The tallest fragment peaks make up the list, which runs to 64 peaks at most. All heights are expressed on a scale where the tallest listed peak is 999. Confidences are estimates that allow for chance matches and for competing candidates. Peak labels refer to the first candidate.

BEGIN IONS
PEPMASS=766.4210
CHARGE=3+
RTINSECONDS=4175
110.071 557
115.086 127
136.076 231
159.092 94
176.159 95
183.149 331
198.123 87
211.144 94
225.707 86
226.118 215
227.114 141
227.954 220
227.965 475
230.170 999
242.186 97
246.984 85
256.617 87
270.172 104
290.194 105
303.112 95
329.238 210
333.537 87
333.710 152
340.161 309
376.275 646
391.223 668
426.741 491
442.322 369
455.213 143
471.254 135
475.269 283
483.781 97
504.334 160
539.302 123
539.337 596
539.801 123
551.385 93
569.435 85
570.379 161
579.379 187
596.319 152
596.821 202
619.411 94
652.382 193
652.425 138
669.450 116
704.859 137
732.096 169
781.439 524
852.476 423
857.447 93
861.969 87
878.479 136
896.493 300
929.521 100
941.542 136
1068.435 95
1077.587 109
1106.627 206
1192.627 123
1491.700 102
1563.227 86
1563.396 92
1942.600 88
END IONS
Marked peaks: imm(H) 110.071 | imm(Y) 136.076 | int. PI-CO 183.149 | int. PQ-CO 198.123 | int. PI 211.144 | int. PQ 226.118 | tag ion 230.170 | y2 2+ 270.172 | b3 2+ 290.194 | b1 329.238 | b4 2+ 333.710 | int. PQN 340.161 | y1 376.275 | b5 2+ 391.223 | b6 2+ 426.741 | b2 442.322 | int. PIED 455.213 | b7 2+ 475.269 | b8 2+ 539.302 | y2 539.337 | b8 2+ iso1 539.801 | a3 551.385 | b3 579.379 | b9 2+ 596.319 | b9 2+ iso1 596.821 | y3 652.425 | b5 781.439 | b6 852.476 | y5-H2O 878.479 | y5 896.493 | b8 1077.587 | y7 1106.627
Top candidate: [TMT6plex]-VLHSDAPQNPIEDLYK[TMT6plex] [very high]
Modified residues: a TMT 6/10/11-plex tag on the N-terminus and a TMT 6/10/11-plex tag on K16
Molecular formula: C98[13C]8H167N23[15N]2O31
Error: -2.5 ppm
Matched intensity: 70%
Cleavages seen: 13 of 15
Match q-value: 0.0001
From protein: AarF domain-containing kinase 1 (Adck1, Q9W133)
Location: 118-133
Taxon: Drosophila melanogaster
Precursor neutral mass: 2296.241 Da

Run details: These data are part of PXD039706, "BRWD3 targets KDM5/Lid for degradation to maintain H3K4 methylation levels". The sample was taken from Drosophila melanogaster. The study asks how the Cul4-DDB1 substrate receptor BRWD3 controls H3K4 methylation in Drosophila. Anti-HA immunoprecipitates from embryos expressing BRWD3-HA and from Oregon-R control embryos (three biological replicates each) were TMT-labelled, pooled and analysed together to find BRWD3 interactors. Sample details: material: embryos; time: 18-24 h after egg laying; extract: anti-HA immunoprecipitation; mixed conditions: BRWD3-HA IP and Oregon-R control IP, 3 replicates each. Enzyme: trypsin. The fragmentation method was HCD, and the measurements were made on Orbitrap Fusion.